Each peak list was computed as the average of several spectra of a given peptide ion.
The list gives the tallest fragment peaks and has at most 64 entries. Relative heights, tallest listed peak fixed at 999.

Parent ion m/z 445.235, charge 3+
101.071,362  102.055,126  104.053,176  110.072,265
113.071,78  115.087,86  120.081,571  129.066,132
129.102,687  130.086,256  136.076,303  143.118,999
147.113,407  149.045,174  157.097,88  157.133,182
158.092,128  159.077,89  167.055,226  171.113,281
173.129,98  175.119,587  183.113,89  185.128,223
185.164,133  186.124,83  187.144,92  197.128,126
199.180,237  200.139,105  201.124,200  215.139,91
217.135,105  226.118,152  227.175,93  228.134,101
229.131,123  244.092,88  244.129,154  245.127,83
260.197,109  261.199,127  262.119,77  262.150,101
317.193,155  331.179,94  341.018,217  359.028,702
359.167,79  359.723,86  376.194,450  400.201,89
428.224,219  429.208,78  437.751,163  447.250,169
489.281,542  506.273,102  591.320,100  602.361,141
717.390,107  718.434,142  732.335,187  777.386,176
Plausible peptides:
  KAMSAQDLLNSR (99%)
Modifications: none
Chemical formula: C54H96N18O19S
Calculated monoisotopic mass: 1332.6820 Da
Backbone bonds with an ion: 9 of 11
Protein: Methionyl-tRNA formyltransferase (fmt, P23882)
Species: Escherichia coli
Assignments: 175.119 [y1], 262.150 [y2], 376.194 [y3], 489.281 [y4], 602.361 [y5], 717.390 [y6], 200.139 [b2], 331.179 [b3], 245.127 [b5 2+], 732.335 [b7], 158.092 [y1-NH3], 359.167 [y3-NH3], 183.113 [b2-NH3], 400.201 [b4-H2O], 101.071 [Q immonium], 104.053 [M immonium]

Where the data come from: The sample comes from Escherichia coli. Dissociation method: HCD.